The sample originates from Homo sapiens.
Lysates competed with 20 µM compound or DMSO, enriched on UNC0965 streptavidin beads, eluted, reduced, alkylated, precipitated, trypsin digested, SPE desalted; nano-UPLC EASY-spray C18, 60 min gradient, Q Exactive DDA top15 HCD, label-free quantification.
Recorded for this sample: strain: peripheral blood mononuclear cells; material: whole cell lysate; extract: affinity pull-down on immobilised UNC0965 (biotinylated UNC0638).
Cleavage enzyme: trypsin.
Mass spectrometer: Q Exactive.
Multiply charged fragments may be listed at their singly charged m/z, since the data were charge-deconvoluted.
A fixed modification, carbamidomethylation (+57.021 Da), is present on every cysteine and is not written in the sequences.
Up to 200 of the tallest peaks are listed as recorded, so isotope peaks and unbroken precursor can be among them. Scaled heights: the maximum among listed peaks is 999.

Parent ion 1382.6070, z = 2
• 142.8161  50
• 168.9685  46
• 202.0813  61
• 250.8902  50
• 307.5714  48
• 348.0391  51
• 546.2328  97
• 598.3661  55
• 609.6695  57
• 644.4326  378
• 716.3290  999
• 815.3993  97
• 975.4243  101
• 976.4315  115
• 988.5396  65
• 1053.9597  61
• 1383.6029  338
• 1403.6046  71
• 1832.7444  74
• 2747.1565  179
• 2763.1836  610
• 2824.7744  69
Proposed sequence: SNLCALCIGDEQGENKCVPNSNER
Assignment confidence: tentative, 60%
Precursor neutral mass: 2763.199 Da
Annotated peaks: y_6 = 716.3290, y_7 = 815.3993, y_8 = 975.4243, b_2 = 202.0813, b_5 = 546.2328, y_8 isotope = 976.4315